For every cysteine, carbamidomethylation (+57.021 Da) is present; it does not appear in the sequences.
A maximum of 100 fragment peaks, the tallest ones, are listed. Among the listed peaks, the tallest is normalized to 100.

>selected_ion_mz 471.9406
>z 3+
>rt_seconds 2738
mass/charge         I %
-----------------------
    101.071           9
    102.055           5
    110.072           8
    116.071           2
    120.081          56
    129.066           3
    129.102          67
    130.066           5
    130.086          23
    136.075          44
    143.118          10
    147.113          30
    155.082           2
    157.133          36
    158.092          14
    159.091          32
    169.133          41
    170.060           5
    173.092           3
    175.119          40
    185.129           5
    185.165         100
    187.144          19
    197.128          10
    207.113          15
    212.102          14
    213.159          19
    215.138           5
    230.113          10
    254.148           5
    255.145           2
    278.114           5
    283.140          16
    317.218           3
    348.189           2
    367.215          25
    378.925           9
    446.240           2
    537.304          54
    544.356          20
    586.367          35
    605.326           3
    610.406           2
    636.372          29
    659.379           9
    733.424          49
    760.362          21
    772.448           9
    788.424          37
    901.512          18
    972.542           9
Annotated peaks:
y1 175.119
y4 544.356
y5 659.379
y6 788.424
y7 901.512
y8 972.542
y9^2 537.304
b2 213.159
y1-NH3 158.092
a2 185.165
int. GAT-H2O 212.102
int. GAT 230.113
Imm-Q 101.071
Imm-E 102.055
Top hit: IVGATAIEDKLQR, confident, 99%
Elemental formula: C61H108N18O20; Calculated mass: 1412.7987 Da; Mass error: +0.9 ppm; Intensity explained: 36%; Bonds covered: 8 of 12

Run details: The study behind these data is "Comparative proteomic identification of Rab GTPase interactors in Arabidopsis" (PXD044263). This one is from Arabidopsis thaliana. Recorded for this sample: strain: Col-0; material: roots; treatment: naphthyl acetic acid; dose: 5 µM; time: 3 days after treatment (17 days growth); medium: 0.3x Murashige and Skoog, 1% sucrose, liquid; extract: anti-GFP co-immunoprecipitation of crosslinked microsomes. Proteolysis: trypsin. Spectrometer: Q Exactive.